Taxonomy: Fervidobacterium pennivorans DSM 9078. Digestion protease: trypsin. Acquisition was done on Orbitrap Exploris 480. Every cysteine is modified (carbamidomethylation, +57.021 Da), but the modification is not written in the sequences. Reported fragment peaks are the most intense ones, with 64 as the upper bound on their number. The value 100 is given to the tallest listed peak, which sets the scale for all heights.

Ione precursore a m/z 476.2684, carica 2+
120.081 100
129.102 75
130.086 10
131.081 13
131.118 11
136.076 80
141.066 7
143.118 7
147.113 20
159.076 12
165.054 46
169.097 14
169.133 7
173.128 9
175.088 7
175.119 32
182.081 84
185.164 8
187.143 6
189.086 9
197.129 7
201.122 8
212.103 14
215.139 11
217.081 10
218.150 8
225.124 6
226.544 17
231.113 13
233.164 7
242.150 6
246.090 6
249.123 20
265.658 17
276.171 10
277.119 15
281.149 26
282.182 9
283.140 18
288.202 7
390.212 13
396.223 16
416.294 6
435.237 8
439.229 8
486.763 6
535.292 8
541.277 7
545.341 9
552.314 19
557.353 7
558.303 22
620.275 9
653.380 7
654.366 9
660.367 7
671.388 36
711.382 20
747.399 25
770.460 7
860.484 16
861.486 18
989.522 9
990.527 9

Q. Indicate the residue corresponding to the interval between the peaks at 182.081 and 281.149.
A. Taking the difference yields 99.068, in agreement with valine (V), residue mass 99.068.

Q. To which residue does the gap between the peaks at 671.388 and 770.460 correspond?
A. Subtraction gives 99.072, which matches the residue mass of valine (V) (99.068).

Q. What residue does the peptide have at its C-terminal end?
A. Tyrosine [Y].

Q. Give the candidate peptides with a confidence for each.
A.
  FKNPAIVY	95%

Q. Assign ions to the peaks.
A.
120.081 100 [F immonium]
129.102 75 [?]
130.086 10 [?]
131.081 13 [?]
131.118 11 [?]
136.076 80 [Y immonium]
141.066 7 [?]
143.118 7 [?]
147.113 20 [?]
159.076 12 [?]
165.054 46 [?]
169.097 14 [?]
169.133 7 [?]
173.128 9 [?]
175.088 7 [?]
175.119 32 [?]
182.081 84 [y1]
185.164 8 [?]
187.143 6 [?]
189.086 9 [?]
197.129 7 [?]
201.122 8 [?]
212.103 14 [?]
215.139 11 [?]
217.081 10 [?]
218.150 8 [?]
225.124 6 [?]
226.544 17 [?]
231.113 13 [?]
233.164 7 [?]
242.150 6 [?]
246.090 6 [?]
249.123 20 [?]
265.658 17 [?]
276.171 10 [b2]
277.119 15 [?]
281.149 26 [y2]
282.182 9 [int. PAI]
283.140 18 [int. NPA]
288.202 7 [?]
390.212 13 [b3]
396.223 16 [int. NPAI]
416.294 6 [?]
435.237 8 [?]
439.229 8 [?]
486.763 6 [?]
535.292 8 [?]
541.277 7 [b5-NH3]
545.341 9 [?]
552.314 19 [?]
557.353 7 [?]
558.303 22 [b5]
620.275 9 [?]
653.380 7 [b6-H2O]
654.366 9 [b6-NH3]
660.367 7 [?]
671.388 36 [b6]
711.382 20 [?]
747.399 25 [?]
770.460 7 [b7]
860.484 16 [?]
861.486 18 [?]
989.522 9 [?]
990.527 9 [?]

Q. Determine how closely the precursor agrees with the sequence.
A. Computed m/z 476.2686, giving -0.3 ppm error.

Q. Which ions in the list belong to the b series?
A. b2, b3, b5, b6 and b7.

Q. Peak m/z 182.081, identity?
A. Identity of m/z 182.081: y1 - the last residue (Y), charge 1+.

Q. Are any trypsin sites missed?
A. The enzyme failed to cut after K2, giving a count of 1.